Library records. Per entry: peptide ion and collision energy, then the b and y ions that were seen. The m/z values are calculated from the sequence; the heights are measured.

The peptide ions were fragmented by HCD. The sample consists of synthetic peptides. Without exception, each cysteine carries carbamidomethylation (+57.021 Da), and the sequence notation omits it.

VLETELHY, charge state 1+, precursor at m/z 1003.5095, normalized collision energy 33
mass_to_charge 213.160 | h 8 | label b2
mass_to_charge 319.140 | h 100 | label y2
mass_to_charge 432.224 | h 20 | label y3
mass_to_charge 443.250 | h 12 | label b4
mass_to_charge 572.293 | h 25 | label b5
mass_to_charge 662.314 | h 17 | label y5
mass_to_charge 685.377 | h 9 | label b6
mass_to_charge 822.436 | h 16 | label b7
mass_to_charge 904.441 | h 10 | label y7

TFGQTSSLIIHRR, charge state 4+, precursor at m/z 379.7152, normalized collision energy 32
mass_to_charge 175.119 | h 38 | label y1
mass_to_charge 234.643 | h 8 | label y3^2+
mass_to_charge 249.123 | h 26 | label b2
mass_to_charge 291.185 | h 19 | label y4^2+
mass_to_charge 306.145 | h 9 | label b3
mass_to_charge 331.220 | h 4 | label y2
mass_to_charge 347.727 | h 47 | label y5^2+
mass_to_charge 404.269 | h 37 | label y6^2+
mass_to_charge 434.203 | h 4 | label b4
mass_to_charge 447.785 | h 100 | label y7^2+
mass_to_charge 468.279 | h 10 | label y3
mass_to_charge 491.301 | h 38 | label y8^2+
mass_to_charge 535.251 | h 2 | label b5
mass_to_charge 541.825 | h 9 | label y9^2+
mass_to_charge 581.363 | h 8 | label y4
mass_to_charge 694.447 | h 3 | label y5

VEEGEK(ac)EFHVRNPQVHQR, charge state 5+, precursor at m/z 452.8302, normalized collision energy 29
mass_to_charge 175.119 | h 19 | label y1
mass_to_charge 220.622 | h 11 | label y3^2+
mass_to_charge 229.118 | h 52 | label b2
mass_to_charge 303.178 | h 17 | label y2
mass_to_charge 382.712 | h 23 | label y6^2+
mass_to_charge 424.234 | h 55 | label y10^3+
mass_to_charge 440.236 | h 56 | label y3
mass_to_charge 473.257 | h 48 | label y11^3+
mass_to_charge 516.271 | h 47 | label y12^3+
mass_to_charge 517.784 | h 39 | label y8^2+
mass_to_charge 539.305 | h 44 | label y4
mass_to_charge 567.318 | h 77 | label y9^2+
mass_to_charge 572.973 | h 100 | label y13^3+
mass_to_charge 634.994 | h 49 | label y15^3+
mass_to_charge 635.847 | h 52 | label y10^2+
mass_to_charge 709.382 | h 53 | label y11^2+
mass_to_charge 764.416 | h 5 | label y6
mass_to_charge 773.903 | h 45 | label y12^2+
mass_to_charge 858.956 | h 14 | label y13^2+
mass_to_charge 878.459 | h 4 | label y7

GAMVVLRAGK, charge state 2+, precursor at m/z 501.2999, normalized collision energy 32
mass_to_charge 129.066 | h 4 | label b2
mass_to_charge 147.113 | h 3 | label y1
mass_to_charge 204.134 | h 2 | label y2
mass_to_charge 260.106 | h 41 | label b3
mass_to_charge 275.171 | h 4 | label y3
mass_to_charge 322.216 | h 4 | label y6^2+
mass_to_charge 359.175 | h 14 | label b4
mass_to_charge 371.750 | h 12 | label y7^2+
mass_to_charge 431.272 | h 10 | label y4
mass_to_charge 437.271 | h 24 | label y8^2+
mass_to_charge 458.243 | h 3 | label b5
mass_to_charge 472.789 | h 4 | label y9^2+
mass_to_charge 544.357 | h 40 | label y5
mass_to_charge 643.425 | h 100 | label y6
mass_to_charge 727.428 | h 3 | label b7
mass_to_charge 742.493 | h 57 | label y7
mass_to_charge 798.465 | h 1 | label b8
mass_to_charge 855.487 | h 3 | label b9
mass_to_charge 873.534 | h 15 | label y8

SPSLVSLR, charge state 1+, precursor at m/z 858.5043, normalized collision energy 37
mass_to_charge 175.119 | h 100 | label y1
mass_to_charge 185.092 | h 19 | label b2
mass_to_charge 272.124 | h 22 | label b3
mass_to_charge 288.203 | h 11 | label y2
mass_to_charge 375.235 | h 10 | label y3
mass_to_charge 385.208 | h 44 | label b4
mass_to_charge 474.303 | h 7 | label y4
mass_to_charge 484.277 | h 33 | label b5
mass_to_charge 571.309 | h 8 | label b6
mass_to_charge 674.420 | h 6 | label y6

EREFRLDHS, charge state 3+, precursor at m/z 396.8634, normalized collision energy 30
mass_to_charge 106.050 | h 18 | label y1
mass_to_charge 243.109 | h 4 | label y2
mass_to_charge 286.151 | h 4 | label b2
mass_to_charge 358.136 | h 2 | label y3
mass_to_charge 359.685 | h 5 | label b5^2+
mass_to_charge 387.698 | h 7 | label y6^2+
mass_to_charge 415.194 | h 8 | label b3
mass_to_charge 416.227 | h 2 | label b6^2+
mass_to_charge 452.220 | h 3 | label y7^2+
mass_to_charge 473.741 | h 100 | label b7^2+
mass_to_charge 542.270 | h 9 | label b8^2+
mass_to_charge 562.262 | h 2 | label b4

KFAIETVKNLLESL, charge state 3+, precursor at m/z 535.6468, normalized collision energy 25
mass_to_charge 132.102 | h 43 | label y1
mass_to_charge 219.134 | h 91 | label y2
mass_to_charge 276.171 | h 2 | label b2
mass_to_charge 347.208 | h 3 | label b3
mass_to_charge 348.177 | h 6 | label y3
mass_to_charge 460.292 | h 12 | label b4
mass_to_charge 516.298 | h 3 | label b9^2+
mass_to_charge 572.840 | h 28 | label b10^2+
mass_to_charge 589.334 | h 11 | label b5
mass_to_charge 629.382 | h 41 | label b11^2+
mass_to_charge 690.382 | h 7 | label b6
mass_to_charge 693.903 | h 100 | label b12^2+
mass_to_charge 737.419 | h 53 | label b13^2+
mass_to_charge 789.451 | h 22 | label b7
mass_to_charge 816.483 | h 3 | label y7
mass_to_charge 917.545 | h 2 | label b8

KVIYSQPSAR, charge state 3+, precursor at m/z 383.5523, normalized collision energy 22
mass_to_charge 175.119 | h 3 | label y1
mass_to_charge 215.624 | h 26 | label y4^2+
mass_to_charge 228.171 | h 1 | label b2
mass_to_charge 246.156 | h 2 | label y2
mass_to_charge 296.179 | h 2 | label b5^2+
mass_to_charge 333.188 | h 9 | label y3
mass_to_charge 341.255 | h 9 | label b3
mass_to_charge 430.241 | h 100 | label y4
mass_to_charge 504.318 | h 16 | label b4
mass_to_charge 558.299 | h 1 | label y5
mass_to_charge 591.350 | h 11 | label b5
mass_to_charge 719.409 | h 5 | label b6

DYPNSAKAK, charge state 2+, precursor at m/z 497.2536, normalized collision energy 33
mass_to_charge 147.113 | h 23 | label y1
mass_to_charge 218.150 | h 10 | label y2
mass_to_charge 279.098 | h 10 | label b2
mass_to_charge 346.245 | h 8 | label y3
mass_to_charge 358.208 | h 95 | label y7^2+
mass_to_charge 417.282 | h 5 | label y4
mass_to_charge 439.740 | h 4 | label y8^2+
mass_to_charge 504.314 | h 25 | label y5
mass_to_charge 618.357 | h 42 | label y6
mass_to_charge 715.410 | h 100 | label y7

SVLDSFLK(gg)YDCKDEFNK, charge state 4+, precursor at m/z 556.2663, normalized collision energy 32
mass_to_charge 147.113 | h 34 | label y1
mass_to_charge 187.108 | h 90 | label b2
mass_to_charge 261.156 | h 62 | label y2
mass_to_charge 300.192 | h 8 | label b3
mass_to_charge 408.224 | h 21 | label y3
mass_to_charge 470.713 | h 74 | label y7^2+
mass_to_charge 525.249 | h 8 | label y11^3+
mass_to_charge 528.227 | h 15 | label y8^2+
mass_to_charge 537.267 | h 23 | label y4
mass_to_charge 574.271 | h 9 | label y12^3+
mass_to_charge 603.282 | h 15 | label y13^3+
mass_to_charge 609.758 | h 47 | label y9^2+
mass_to_charge 652.294 | h 24 | label y5
mass_to_charge 679.319 | h 14 | label y15^3+
mass_to_charge 730.827 | h 100 | label y10^2+
mass_to_charge 780.389 | h 10 | label y6
mass_to_charge 787.369 | h 87 | label y11^2+
mass_to_charge 860.904 | h 40 | label y12^2+
mass_to_charge 904.420 | h 89 | label y13^2+
mass_to_charge 940.419 | h 26 | label y7
mass_to_charge 961.933 | h 72 | label y14^2+
mass_to_charge 1055.446 | h 32 | label y8
mass_to_charge 1218.510 | h 44 | label y9
mass_to_charge 1460.647 | h 9 | label y10

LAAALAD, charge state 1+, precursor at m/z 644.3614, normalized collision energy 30
mass_to_charge 185.128 | h 16 | label b2
mass_to_charge 205.082 | h 5 | label y2
mass_to_charge 256.166 | h 50 | label b3
mass_to_charge 318.166 | h 12 | label y3
mass_to_charge 327.203 | h 100 | label b4
mass_to_charge 389.203 | h 10 | label y4
mass_to_charge 440.287 | h 64 | label b5
mass_to_charge 460.240 | h 11 | label y5
mass_to_charge 511.324 | h 33 | label b6

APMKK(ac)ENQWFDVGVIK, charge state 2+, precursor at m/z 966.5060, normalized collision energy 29
mass_to_charge 147.113 | h 38 | label y1
mass_to_charge 169.097 | h 29 | label b2
mass_to_charge 260.197 | h 63 | label y2
mass_to_charge 300.138 | h 15 | label b3
mass_to_charge 359.265 | h 10 | label y3
mass_to_charge 416.287 | h 86 | label y4
mass_to_charge 428.233 | h 27 | label b4
mass_to_charge 515.355 | h 100 | label y5
mass_to_charge 578.284 | h 4 | label b9^2+
mass_to_charge 598.338 | h 37 | label b5
mass_to_charge 630.382 | h 28 | label y6
mass_to_charge 709.332 | h 43 | label b11^2+
mass_to_charge 727.381 | h 39 | label b6
mass_to_charge 752.893 | h 4 | label y12^2+
mass_to_charge 758.866 | h 13 | label b12^2+
mass_to_charge 777.451 | h 31 | label y7
mass_to_charge 787.377 | h 44 | label b13^2+
mass_to_charge 816.941 | h 62 | label y13^2+
mass_to_charge 836.911 | h 23 | label b14^2+
mass_to_charge 841.424 | h 18 | label b7
mass_to_charge 882.461 | h 18 | label y14^2+
mass_to_charge 893.453 | h 5 | label b15^2+
mass_to_charge 930.987 | h 61 | label y15^2+
mass_to_charge 963.530 | h 32 | label y8
mass_to_charge 969.482 | h 31 | label b8
mass_to_charge 1091.588 | h 15 | label y9
mass_to_charge 1155.562 | h 22 | label b9
mass_to_charge 1205.631 | h 39 | label y10
mass_to_charge 1302.630 | h 13 | label b10
mass_to_charge 1334.674 | h 56 | label y11
mass_to_charge 1417.657 | h 40 | label b11
mass_to_charge 1504.779 | h 64 | label y12
mass_to_charge 1516.725 | h 18 | label b12
mass_to_charge 1573.747 | h 5 | label b13
mass_to_charge 1632.874 | h 5 | label y13
mass_to_charge 1672.815 | h 18 | label b14